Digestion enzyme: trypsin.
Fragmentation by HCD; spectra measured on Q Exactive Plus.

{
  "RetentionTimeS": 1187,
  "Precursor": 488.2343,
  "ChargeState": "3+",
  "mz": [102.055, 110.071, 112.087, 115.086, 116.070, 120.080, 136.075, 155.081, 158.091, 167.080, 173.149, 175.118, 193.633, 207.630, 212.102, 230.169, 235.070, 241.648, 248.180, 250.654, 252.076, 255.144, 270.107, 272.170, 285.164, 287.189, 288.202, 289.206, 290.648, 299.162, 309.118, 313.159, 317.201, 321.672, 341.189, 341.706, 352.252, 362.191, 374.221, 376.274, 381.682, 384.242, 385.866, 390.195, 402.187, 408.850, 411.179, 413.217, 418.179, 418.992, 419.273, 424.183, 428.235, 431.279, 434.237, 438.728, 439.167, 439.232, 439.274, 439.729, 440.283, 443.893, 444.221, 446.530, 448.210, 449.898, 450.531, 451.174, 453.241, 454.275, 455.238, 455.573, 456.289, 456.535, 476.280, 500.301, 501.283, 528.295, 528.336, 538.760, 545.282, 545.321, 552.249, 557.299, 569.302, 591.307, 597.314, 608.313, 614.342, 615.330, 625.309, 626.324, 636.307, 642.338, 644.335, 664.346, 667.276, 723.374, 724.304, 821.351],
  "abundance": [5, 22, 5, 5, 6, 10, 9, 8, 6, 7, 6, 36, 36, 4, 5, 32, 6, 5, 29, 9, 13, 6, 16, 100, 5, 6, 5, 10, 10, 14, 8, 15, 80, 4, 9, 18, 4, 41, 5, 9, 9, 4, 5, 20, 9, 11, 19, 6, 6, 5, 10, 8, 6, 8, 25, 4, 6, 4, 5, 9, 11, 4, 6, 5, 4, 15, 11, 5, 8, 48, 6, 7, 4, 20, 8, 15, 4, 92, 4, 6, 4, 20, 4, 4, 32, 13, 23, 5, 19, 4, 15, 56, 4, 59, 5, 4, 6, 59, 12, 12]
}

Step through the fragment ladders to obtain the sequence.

The precursor has m/z 488.2343 and charge 3+, which gives a neutral mass of 1461.681 Da.

y series, read from the C-terminus, beginning at water plus a proton (19.018):
y1 175.118: +156.100 = R
y2 272.170: +97.052 = P
y3 439.167: +166.997 = S(+79.97)
y4 552.249: +113.082 = L/I
y5 667.276: +115.027 = D
y6 724.304: +57.028 = G
y7 821.351: +97.047 = P
Spacing between the final y ion and MH+: 641.34 = a stretch of undetermined residues

b-ion series, N-terminus onward, starting at 1.007 (a proton):
b1 317.201: +316.194 = S with the terminal +229.16
b3 528.295: +211.094 = tentatively N + P, order unknown
b4 642.338: +114.043 = N

That gives (tmt)-S[gap 211.094]NPGDLS(ph)PR; these steps do not settle the rest. Any L could be I.

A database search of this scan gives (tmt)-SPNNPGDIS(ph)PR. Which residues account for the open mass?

Gap 211.094 -> PN (211.096)
Peptide mass: 1461.682 Da (calculated).

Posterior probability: 0.99
Matched peaks: 175.118: y(1), 272.170: y(2), 439.167: y(3), 552.249: y(4), 667.276: y(5), 724.304: y(6), 821.351: y(7), 411.179: y(7)²⁺, 317.201: b(1), 528.295: b(3), 642.338: b(4), 158.091: y(1)-NH3, 255.144: y(2)-NH3, 341.189: y(3)-H3PO4, 454.275: y(4)-H3PO4, 569.302: y(5)-H3PO4, 626.324: y(6)-H3PO4, 723.374: y(7)-H3PO4, 362.191: y(7)-H3PO4²⁺, 625.309: b(4)-NH3, 289.206: a(1), 500.301: a(3), 614.342: a(4), 455.573: prec-H3PO4³⁺, 155.081: int PG, 212.102: int PN, 270.107: int PGD, 112.087: immonium R-NH3, 230.169: tag ion